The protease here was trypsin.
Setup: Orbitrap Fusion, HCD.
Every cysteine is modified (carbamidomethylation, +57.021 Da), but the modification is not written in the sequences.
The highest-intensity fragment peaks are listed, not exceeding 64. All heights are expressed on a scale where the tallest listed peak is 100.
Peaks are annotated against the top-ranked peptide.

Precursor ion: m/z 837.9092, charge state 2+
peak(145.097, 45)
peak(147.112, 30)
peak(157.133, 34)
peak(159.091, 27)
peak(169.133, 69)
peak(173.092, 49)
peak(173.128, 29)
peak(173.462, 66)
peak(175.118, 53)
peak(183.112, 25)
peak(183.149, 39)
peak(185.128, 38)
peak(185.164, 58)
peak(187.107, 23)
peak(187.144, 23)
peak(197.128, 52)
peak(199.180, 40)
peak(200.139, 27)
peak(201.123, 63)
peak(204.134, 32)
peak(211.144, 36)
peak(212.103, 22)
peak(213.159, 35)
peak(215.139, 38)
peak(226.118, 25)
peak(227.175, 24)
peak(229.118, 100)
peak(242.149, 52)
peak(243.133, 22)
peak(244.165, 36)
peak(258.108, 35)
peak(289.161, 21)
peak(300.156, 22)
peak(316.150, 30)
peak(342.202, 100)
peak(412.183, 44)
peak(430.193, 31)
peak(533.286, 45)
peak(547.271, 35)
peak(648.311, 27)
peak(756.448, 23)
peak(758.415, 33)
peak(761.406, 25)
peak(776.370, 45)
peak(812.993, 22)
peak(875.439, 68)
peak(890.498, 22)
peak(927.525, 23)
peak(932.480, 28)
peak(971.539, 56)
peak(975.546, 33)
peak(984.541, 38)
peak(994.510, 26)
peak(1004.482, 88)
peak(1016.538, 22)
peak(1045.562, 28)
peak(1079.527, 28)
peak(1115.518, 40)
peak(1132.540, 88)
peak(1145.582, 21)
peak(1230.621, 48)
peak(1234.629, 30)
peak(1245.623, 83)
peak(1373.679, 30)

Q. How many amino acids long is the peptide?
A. 15 amino acid residues.

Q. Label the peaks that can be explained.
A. 1132.540 = y9, 1004.482 = y8, 1245.623 = y10, 875.439 = y7, 175.118 = y1, 242.149 = internal GAL, 173.092 = b2, 776.370 = y6, 533.286 = y4, 145.097 = a2, 412.183 = b5-H2O, 1115.518 = y9-NH3, 258.108 = internal AEG, 430.193 = b5, 1373.679 = y12, 648.311 = y5, 289.161 = y2

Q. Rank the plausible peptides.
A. TAEGALQEVQDMLNR
ID confidence: 0.99
Lower-ranked matches: nothing close

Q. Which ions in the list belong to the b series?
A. b2 and b5.

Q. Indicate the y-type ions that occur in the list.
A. y1, y2, y4, y5, y6, y7, y8, y9, y10 and y12.

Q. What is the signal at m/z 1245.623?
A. The ion y10 gives the peak at m/z 1245.623; it corresponds to the last 10 residues (LQEVQDMLNR), charge 1+.

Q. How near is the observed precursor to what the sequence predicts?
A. Compared with the calculated m/z (837.9094), the error amounts to -0.3 ppm.